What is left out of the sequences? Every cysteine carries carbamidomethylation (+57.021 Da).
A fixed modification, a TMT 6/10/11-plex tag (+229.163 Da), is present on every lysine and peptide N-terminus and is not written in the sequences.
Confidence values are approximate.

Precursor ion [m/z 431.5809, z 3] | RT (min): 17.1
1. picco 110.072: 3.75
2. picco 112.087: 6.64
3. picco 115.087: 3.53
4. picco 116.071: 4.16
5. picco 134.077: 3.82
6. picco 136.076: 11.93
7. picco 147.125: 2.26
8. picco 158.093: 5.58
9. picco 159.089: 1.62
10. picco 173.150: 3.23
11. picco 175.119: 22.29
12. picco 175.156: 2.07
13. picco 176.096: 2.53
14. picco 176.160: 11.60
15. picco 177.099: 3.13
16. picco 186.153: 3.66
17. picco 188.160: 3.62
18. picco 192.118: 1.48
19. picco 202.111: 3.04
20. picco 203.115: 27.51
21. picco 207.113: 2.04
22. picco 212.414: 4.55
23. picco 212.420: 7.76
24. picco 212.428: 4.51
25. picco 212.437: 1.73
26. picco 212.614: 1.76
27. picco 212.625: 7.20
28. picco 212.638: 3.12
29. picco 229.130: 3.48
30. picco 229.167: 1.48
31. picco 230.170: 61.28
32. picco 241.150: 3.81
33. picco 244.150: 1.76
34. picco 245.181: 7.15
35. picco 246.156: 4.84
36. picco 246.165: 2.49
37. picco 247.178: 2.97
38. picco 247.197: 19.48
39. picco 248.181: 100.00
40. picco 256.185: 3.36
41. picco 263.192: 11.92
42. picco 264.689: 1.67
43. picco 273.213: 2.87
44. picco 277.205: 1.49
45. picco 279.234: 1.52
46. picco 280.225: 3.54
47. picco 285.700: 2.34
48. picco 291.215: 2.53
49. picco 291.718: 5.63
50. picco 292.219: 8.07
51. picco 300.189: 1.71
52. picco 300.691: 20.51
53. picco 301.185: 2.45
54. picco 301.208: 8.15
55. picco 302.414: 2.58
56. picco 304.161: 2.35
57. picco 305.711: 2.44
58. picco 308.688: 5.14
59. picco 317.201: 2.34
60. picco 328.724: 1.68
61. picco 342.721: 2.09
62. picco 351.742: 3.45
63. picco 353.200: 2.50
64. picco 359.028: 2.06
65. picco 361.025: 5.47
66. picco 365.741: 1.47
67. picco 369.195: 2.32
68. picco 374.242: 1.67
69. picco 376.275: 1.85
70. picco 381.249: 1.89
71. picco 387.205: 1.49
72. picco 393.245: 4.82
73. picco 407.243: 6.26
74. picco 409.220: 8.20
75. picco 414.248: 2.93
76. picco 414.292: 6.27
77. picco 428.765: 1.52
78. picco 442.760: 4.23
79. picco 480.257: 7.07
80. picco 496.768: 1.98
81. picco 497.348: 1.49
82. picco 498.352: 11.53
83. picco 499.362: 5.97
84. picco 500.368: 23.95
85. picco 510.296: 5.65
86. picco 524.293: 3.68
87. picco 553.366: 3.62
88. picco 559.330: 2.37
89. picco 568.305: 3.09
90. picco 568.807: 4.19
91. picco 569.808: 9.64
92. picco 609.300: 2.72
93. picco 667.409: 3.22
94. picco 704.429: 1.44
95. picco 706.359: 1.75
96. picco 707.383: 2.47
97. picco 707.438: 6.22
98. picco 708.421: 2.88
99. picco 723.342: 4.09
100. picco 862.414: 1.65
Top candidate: ALRNEAYAR
Confidence: 0.99
Modified residues: only the fixed ones
Mass error: +0.7 ppm
Matched intensity: 29%
Source protein: Uncharacterized protein (Synpcc7942_0347, Q31RE0)
Protein positions: 12-20
Neutral mass: 1291.721 Da
Interpreted peaks: R-NH3 immonium at 112.087, Y immonium at 136.076, y1-NH3 at 158.093, y1 at 175.119, y2-NH3 at 229.130, tag ion at 230.170, y2 at 246.156, a1 at 273.213, b3(2+) at 285.700, b1 at 301.208, b4(2+) at 342.721, b5(2+) at 407.243, y3 at 409.220, b2 at 414.292, b6(2+) at 442.760, y4 at 480.257, y8(2+) at 496.768, b7(2+) at 524.293, b3-NH3 at 553.366, y5 at 609.300, b4-NH3 at 667.409, y6 at 723.342, y7-NH3 at 862.414

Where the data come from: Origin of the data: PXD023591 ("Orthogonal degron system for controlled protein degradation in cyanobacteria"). The sample derives from Synechococcus elongatus PCC 7942 = FACHB-805. The sample: strain: PCC 7942; method: TMT labelling, nanoLC-MS/MS Q Exactive HF-X, HCD DDA; mixed conditions: uninduced, 2 h induced, 4 h induced degron system (3 replicates each). Enzyme used for proteolysis: trypsin.